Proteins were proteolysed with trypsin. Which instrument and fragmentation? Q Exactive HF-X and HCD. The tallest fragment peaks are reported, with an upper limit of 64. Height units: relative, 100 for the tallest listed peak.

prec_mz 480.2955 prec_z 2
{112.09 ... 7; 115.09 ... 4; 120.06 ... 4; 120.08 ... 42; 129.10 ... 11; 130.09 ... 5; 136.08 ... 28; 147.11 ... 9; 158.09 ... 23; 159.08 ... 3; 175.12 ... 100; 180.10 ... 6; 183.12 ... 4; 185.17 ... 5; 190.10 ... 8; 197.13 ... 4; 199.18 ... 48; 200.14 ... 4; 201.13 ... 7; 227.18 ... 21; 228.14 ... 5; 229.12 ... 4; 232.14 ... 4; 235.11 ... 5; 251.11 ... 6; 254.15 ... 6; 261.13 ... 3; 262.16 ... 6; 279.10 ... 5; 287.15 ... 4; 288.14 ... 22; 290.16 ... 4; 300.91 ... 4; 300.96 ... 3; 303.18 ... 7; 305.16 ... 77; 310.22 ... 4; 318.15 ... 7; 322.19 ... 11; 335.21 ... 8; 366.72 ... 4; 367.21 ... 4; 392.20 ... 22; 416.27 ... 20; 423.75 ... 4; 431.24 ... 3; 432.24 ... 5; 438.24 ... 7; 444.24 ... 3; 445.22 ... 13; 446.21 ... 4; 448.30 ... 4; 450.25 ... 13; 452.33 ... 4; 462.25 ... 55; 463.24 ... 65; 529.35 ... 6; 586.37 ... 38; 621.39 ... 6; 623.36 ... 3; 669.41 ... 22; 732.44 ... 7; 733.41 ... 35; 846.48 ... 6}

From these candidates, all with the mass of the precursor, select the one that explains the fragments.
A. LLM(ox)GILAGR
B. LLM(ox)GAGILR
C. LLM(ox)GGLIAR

Option A.

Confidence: 99%
Peak assignments:
imm. R-NH3	112.09
y1-NH3	158.09
y1	175.12
a2	199.18
b2	227.18
y2	232.14
y3	303.18
b3-CH4SO	310.22
int(LM(ox)G)	318.15
y7-CH4SO(2+)	335.21
y7(2+)	367.21
y4	416.27
y8(2+)	423.75
b4	431.24
p-CH4SO(2+)	448.30
y5	529.35
y6	586.37
y7-CH4SO	669.41
y7	733.41